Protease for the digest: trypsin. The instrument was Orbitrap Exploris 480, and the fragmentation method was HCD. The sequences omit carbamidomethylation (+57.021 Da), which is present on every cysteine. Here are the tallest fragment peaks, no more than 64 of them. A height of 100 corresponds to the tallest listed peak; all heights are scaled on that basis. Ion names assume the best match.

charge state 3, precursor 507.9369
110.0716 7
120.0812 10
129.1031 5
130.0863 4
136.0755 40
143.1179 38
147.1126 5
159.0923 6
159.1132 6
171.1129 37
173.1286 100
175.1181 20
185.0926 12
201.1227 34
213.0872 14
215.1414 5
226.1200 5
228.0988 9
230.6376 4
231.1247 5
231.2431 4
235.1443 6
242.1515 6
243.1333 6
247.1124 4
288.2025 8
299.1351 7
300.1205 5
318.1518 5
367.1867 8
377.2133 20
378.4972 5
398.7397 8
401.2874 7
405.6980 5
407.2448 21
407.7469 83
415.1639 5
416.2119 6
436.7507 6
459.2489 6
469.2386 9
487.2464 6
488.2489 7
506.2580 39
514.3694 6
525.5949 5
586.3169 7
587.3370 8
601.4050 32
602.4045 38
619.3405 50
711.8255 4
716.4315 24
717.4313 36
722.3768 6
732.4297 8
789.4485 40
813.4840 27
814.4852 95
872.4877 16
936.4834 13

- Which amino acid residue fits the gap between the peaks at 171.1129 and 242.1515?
  Gap of 71.0386 observed, consistent with residue mass 71.0371 for alanine (A).

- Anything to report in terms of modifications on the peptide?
  Yes, this peptide has oxidation on M8.

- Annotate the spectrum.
    175.12 y1+ +R
  377.21 y3+ +TT
  506.26 y4+ +E
  619.34 y5+ +I
  732.43 y6+ +L
  789.45 y7+ +G
  936.48 y8+ +M(ox)
  171.11 b2+ +VA
  242.15 b3+ +A
  416.21 b5+ +SS
  487.25 b6+ +A
  586.32 b7+ +V
  488.25 y4-H2O+
  872.49 y8-CH4SO+
  469.24 b6-H2O+
  143.12 a2+

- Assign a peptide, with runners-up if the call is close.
  VAASSAVM(ox)GLIETTR (confident)

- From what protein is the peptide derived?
  Enoyl-CoA hydratase domain-containing protein 2, mitochondrial (ECHDC2, Q86YB7), residues 151 to 165.

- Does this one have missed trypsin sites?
  None were missed.